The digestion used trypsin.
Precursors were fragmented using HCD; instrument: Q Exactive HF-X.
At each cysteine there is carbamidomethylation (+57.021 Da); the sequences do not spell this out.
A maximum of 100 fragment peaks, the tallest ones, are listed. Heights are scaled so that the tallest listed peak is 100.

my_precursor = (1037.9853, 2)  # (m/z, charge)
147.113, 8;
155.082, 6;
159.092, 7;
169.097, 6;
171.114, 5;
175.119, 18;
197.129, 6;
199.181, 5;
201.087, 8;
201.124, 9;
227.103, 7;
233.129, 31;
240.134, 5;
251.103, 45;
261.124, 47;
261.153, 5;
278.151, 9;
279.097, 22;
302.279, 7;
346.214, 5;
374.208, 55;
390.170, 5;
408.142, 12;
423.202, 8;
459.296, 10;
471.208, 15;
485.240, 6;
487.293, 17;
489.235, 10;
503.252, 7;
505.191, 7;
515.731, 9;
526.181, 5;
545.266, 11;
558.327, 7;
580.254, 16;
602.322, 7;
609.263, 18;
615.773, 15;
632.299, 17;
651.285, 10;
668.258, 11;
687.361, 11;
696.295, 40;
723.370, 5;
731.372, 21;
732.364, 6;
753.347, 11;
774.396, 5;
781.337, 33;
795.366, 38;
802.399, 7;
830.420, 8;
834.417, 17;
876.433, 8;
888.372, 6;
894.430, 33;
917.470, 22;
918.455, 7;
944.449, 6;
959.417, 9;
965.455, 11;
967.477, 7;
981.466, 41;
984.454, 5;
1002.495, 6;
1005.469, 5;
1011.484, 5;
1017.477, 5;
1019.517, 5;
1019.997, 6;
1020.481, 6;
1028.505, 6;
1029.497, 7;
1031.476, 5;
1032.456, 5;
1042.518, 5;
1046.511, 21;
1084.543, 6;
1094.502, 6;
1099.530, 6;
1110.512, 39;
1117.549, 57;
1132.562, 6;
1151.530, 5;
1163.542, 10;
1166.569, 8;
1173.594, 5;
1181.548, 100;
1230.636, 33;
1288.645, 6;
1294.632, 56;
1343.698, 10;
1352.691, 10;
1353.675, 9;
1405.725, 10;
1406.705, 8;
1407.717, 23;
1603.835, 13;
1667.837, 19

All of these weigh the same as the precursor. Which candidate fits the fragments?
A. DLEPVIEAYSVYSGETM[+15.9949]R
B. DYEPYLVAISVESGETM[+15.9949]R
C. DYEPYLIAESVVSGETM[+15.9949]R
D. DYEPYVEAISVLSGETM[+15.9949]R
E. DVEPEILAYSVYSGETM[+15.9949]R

The answer is DYEPYLIAESVVSGETM[+15.9949]R, option C.

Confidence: 99%
Peak labels: y1+ 175.12, internal AE 201.09, internal EP 227.10, internal PY-CO 233.13, a2+ 251.10, internal PY 261.12, b2+ 279.10, internal PYL 374.21, b3+ 408.14, y3+ 423.20, internal PYLI 487.29, internal EPYL 503.25, b4+ 505.19, y5-CH4SO+ 545.27, internal PYLIA 558.33, y5+ 609.26, y6-CH4SO+ 632.30, b5+ 668.26, y6+ 696.30, y7-CH4SO+ 731.37, a6+ 753.35, b6+ 781.34, y7+ 795.37, y15++ 834.42, y8-H2O+ 876.43, b7+ 894.43, y9-CH4SO+ 917.47, b8+ 965.46, y9+ 981.47, y10-CH4SO+ 1046.51, b9+ 1094.50, y10+ 1110.51, y11-CH4SO+ 1117.55, b10-H2O+ 1163.54, b10+ 1181.55, y12-CH4SO+ 1230.64, y12+ 1294.63, y13+ 1407.72, y15-CH4SO+ 1603.84, y15+ 1667.84